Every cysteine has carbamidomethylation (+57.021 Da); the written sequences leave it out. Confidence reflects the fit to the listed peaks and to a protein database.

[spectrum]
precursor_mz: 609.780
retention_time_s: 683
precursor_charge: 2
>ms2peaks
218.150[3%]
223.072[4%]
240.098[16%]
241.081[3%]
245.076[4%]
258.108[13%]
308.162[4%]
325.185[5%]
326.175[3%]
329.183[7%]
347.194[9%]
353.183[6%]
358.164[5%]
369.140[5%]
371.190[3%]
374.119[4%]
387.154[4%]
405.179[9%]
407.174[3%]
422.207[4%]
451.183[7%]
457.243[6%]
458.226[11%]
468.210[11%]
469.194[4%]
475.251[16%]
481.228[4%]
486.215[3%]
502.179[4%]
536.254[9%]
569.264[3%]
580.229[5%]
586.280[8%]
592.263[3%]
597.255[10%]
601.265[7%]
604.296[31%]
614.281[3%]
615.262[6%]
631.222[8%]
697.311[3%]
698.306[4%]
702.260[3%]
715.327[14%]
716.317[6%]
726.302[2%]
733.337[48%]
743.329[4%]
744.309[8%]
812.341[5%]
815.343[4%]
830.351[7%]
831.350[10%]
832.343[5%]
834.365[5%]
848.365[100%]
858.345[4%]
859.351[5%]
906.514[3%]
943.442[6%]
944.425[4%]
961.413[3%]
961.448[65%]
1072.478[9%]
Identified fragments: 218.150 y_2; 347.194 y_3; 475.251 y_4; 604.296 y_5; 733.337 y_6; 848.365 y_7; 961.448 y_8; 481.228 y_8²⁺; 258.108 b_2; 371.190 b_3; 486.215 b_4; 615.262 b_5; 744.309 b_6; 329.183 y_3-H2O; 457.243 y_4-H2O; 458.226 y_4-NH3; 586.280 y_5-H2O; 715.327 y_6-H2O; 716.317 y_6-NH3; 358.164 y_6-H2O²⁺; 830.351 y_7-H2O; 943.442 y_8-H2O; 944.425 y_8-NH3; 1072.478 y_9-NH3; 536.254 y_9-H2O²⁺; 240.098 b_2-H2O; 241.081 b_2-NH3; 353.183 b_3-H2O; 468.210 b_4-H2O; 469.194 b_4-NH3; 597.255 b_5-H2O; 726.302 b_6-H2O; 601.265 parent-NH3²⁺; 245.076 int. DE; 369.140 int. EEQ-H2O; 374.119 int. DEE; 387.154 int. EEQ; 502.179 int. DEEQ
Putative peptide: EQLDEEQEAK (prob. 99%)
Elemental formula: C49H79N13O23 | Monoisotopic mass: 1217.5412 Da | Intensity explained: 80% | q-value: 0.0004

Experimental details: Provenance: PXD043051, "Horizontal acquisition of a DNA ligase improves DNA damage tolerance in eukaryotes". The sample was taken from Adineta vaga. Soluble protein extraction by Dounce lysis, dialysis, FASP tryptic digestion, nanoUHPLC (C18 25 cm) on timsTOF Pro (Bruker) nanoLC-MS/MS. Conditions of this sample: material: whole animal soluble protein extract. Enzymatic digestion was performed using trypsin. Source instrument: timsTOF Pro.